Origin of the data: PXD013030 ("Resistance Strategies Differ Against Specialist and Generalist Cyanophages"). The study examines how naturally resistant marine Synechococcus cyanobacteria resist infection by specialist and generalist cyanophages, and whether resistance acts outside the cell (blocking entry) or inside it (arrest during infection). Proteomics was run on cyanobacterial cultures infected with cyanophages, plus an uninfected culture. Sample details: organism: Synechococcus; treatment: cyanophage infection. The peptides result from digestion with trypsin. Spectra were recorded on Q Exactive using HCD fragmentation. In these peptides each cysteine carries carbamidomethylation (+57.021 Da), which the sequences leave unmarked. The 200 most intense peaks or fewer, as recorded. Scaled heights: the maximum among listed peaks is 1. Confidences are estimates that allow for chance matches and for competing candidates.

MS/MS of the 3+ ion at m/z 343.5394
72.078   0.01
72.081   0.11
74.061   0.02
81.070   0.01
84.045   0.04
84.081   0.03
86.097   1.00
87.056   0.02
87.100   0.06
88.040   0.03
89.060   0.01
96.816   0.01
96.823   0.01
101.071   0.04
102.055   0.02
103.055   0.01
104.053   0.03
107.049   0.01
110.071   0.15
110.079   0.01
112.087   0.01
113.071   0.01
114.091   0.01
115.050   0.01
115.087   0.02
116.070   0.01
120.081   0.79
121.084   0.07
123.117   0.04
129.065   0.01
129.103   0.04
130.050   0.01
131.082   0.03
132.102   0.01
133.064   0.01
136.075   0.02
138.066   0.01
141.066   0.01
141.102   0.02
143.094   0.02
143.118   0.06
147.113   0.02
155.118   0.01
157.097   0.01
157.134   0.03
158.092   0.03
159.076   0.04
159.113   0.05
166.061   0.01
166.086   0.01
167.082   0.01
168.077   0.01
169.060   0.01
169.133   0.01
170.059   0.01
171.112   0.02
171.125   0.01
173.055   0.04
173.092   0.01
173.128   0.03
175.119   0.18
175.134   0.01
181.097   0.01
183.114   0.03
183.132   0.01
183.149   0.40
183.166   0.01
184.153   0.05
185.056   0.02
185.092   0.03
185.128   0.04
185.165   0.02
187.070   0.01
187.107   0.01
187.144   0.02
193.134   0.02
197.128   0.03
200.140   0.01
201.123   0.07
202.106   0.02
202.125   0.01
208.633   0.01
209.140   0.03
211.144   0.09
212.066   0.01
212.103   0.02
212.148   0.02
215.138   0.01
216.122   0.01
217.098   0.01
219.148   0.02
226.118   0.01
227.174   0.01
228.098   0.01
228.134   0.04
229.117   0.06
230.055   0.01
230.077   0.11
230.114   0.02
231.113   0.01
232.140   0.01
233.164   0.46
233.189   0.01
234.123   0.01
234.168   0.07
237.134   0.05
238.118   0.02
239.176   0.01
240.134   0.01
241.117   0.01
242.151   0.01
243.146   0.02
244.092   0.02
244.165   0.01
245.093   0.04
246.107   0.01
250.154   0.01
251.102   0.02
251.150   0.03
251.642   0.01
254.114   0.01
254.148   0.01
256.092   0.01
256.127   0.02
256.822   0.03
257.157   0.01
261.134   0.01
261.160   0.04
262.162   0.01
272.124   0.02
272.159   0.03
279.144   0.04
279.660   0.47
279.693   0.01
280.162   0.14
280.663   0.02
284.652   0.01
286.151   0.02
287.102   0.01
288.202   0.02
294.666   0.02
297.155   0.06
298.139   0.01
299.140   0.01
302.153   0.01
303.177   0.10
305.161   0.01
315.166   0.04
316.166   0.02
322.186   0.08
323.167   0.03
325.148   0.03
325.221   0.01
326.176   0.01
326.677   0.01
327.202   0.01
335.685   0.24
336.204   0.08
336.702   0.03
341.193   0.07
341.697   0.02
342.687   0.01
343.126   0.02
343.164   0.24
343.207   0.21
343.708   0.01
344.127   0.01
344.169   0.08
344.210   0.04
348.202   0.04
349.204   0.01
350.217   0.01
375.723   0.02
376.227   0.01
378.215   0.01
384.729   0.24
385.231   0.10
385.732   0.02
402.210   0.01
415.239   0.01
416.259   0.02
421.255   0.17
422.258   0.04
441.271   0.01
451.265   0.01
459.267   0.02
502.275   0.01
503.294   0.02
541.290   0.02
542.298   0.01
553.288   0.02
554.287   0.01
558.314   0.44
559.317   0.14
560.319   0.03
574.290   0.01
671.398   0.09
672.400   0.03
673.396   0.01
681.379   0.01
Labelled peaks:
72.081 imm. V
86.097 imm. L/I
87.100 imm. L/I isotope
110.071 imm. H
112.087 imm. R-NH3
120.081 imm. F
121.084 imm. F isotope
158.092 y1-NH3
175.119 y1
183.149 int. IP-CO
184.153 int. IP-CO isotope
209.140 int. HV-CO
211.144 int. IP
212.148 int. IP isotope
233.164 a2
234.168 a2 isotope
237.134 int. HV
243.146 b2-H2O
251.150 int. IH
256.822 y6+++
257.157 y6+++ isotope
261.160 b2
262.162 b2 isotope
279.660 y4++
280.162 y4++ isotope
280.663 y4++ 2nd isotope
305.161 y2-NH3
322.186 y2
336.204 y5++
336.702 y5++ isotope
348.202 int. PIH
349.204 int. PIH isotope
350.217 int. IHV
384.729 y6++
385.231 y6++ isotope
385.732 y6++ 2nd isotope
421.255 y3
422.258 y3 isotope
441.271 y7++
541.290 y4-NH3
542.298 y4-NH3 isotope
558.314 y4
559.317 y4 isotope
560.319 y4 2nd isotope
671.398 y5
672.400 y5 isotope
Best match: FIPIHVFR [99%]
Modified residues: none; Molecular formula: C52H77N13O9; Bonds covered: 7 of 7; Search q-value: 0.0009; Peptide ends: one end was not made by the enzyme; Residues the ladder does not order: none